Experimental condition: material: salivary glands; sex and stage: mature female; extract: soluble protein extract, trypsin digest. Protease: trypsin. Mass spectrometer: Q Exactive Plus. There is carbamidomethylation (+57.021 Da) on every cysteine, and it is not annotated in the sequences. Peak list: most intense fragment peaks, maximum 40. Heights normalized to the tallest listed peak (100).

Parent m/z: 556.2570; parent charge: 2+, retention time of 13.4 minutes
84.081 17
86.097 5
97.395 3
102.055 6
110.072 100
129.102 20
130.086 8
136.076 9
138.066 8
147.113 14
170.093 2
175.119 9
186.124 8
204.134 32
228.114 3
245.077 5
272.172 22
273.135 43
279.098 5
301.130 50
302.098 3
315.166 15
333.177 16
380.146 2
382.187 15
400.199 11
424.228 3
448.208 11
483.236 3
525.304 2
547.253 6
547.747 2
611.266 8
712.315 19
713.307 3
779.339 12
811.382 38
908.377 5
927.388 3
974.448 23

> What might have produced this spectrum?
- HYVTYDEGK (near certain, 99%)

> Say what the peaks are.
y1 +K 147.113; y2 +G 204.134; y3 +E 333.177; y4 +D 448.208; y5 +Y 611.266; y6 +T 712.315; y7 +V 811.382; y8 +Y 974.448; b2 +HY 301.130; b3 +V 400.199; b6 +TYD 779.339; b7 +E 908.377; y1-H2O 129.102; y1-NH3 130.086; y2-H2O 186.124; y3-H2O 315.166; b3-H2O 382.187; b4-H2O 483.236; a2 273.135; precursor-H2O++ 547.253; precursor-NH3++ 547.747; int. DE 245.077; int. YD 279.098; int. DEG 302.098; int. TYD 380.146; K-NH3 immonium 84.081; E immonium 102.055; H immonium 110.072; Y immonium 136.076

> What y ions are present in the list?
y1, y2, y3, y4, y5, y6, y7 and y8.

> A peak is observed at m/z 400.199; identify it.
The peak at m/z 400.199 is assigned to b3, which represents the first 3 residues (HYV), charge 1+.

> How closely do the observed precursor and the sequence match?
The theoretical value, m/z 556.2564, yields a relative error of +1.1 ppm.

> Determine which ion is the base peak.
You are looking at H immonium at m/z 110.072, which corresponds to the immonium ion of histidine.